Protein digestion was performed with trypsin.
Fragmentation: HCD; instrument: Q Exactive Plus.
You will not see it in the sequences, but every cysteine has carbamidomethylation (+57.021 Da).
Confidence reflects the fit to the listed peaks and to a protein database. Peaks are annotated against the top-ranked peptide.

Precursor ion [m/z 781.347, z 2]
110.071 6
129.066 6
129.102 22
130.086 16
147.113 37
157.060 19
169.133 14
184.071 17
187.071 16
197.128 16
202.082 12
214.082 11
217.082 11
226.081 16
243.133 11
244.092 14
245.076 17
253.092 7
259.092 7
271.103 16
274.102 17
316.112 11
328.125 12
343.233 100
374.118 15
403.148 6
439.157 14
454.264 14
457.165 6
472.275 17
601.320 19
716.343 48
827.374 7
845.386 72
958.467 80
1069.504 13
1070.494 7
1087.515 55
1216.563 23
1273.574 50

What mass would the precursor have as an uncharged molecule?
The value is 1560.679 Da, the product of (m/z − 1.00728) and 2.

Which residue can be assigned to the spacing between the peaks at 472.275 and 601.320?
The two peaks differ by 129.045; this matches glutamate (E), residue mass 129.043.

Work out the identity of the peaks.
147.113 [y1 +K], 343.233 [y3 +PV], 472.275 [y4 +E], 601.320 [y5 +E], 716.343 [y6 +D], 845.386 [y7 +E], 958.467 [y8 +L], 1087.515 [y9 +E], 1216.563 [y10 +E], 1273.574 [y11 +G], 202.082 [b3 +GGS], 129.102 [y1-H2O], 130.086 [y1-NH3], 454.264 [y4-H2O], 827.374 [y7-H2O], 1069.504 [y9-H2O], 1070.494 [y9-NH3], 184.071 [b3-H2O], 271.103 [b4-H2O], 328.125 [b5-H2O], 457.165 [b6-H2O], 169.133 [PV-CO internal], 187.071 [GE internal], 197.128 [PV internal], 217.082 [ED-CO internal], 243.133 [EL internal], 245.076 [ED internal], 259.092 [EE internal], 274.102 [SGE internal], 316.112 [GEE internal], 374.118 [EDE internal], 403.148 [SGEE internal]

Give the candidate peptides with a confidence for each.
* GGSSGEELEDEEPVK (0.99)

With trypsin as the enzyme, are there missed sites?
No site was missed.

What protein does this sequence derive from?
Hepatoma-derived growth factor-related protein 2 (Hdgfl2, Q3UMU9), residues 364 to 378.

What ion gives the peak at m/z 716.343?
At m/z 716.343: y6, corresponding to the last 6 residues (DEEPVK), charge 1+.

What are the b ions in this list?
b3.